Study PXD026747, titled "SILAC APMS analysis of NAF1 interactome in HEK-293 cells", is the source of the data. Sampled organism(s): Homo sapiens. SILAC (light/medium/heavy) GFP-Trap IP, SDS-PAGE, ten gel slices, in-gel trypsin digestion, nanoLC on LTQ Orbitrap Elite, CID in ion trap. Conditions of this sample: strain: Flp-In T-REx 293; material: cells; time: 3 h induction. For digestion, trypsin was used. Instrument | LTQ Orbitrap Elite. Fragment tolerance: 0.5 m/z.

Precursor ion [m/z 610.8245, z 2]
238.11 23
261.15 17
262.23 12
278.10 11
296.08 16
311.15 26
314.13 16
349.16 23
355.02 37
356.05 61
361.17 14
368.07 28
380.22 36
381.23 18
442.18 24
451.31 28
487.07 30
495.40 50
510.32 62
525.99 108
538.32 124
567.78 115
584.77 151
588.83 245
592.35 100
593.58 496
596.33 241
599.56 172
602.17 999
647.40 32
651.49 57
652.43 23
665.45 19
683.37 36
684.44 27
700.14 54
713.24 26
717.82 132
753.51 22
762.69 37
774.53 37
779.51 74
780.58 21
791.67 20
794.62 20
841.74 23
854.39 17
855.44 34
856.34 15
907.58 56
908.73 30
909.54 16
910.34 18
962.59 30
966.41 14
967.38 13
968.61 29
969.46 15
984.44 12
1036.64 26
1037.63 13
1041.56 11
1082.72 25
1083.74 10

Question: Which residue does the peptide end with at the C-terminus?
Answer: It is lysine (K).

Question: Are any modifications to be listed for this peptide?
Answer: Yes, it bears a SILAC label on K11.

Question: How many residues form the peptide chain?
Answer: It has 11 residues.

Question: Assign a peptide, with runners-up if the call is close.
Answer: SPEQQLSATQK(+4.03)
Reliability: 99%

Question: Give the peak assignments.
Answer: y3 (380.22) | y4 (451.31) | y5 (538.32) | y6 (651.49) | y7 (779.51) | y8 (907.58) | y9 (1036.64) | y10++ (567.78) | b4 (442.18) | b6 (683.37) | b7-NH3 (753.51) | p-H2O++ (602.17) | y6 iso1 (652.43) | y7 iso1 (780.58) | y8 iso1 (908.73) | y9 iso1 (1037.63)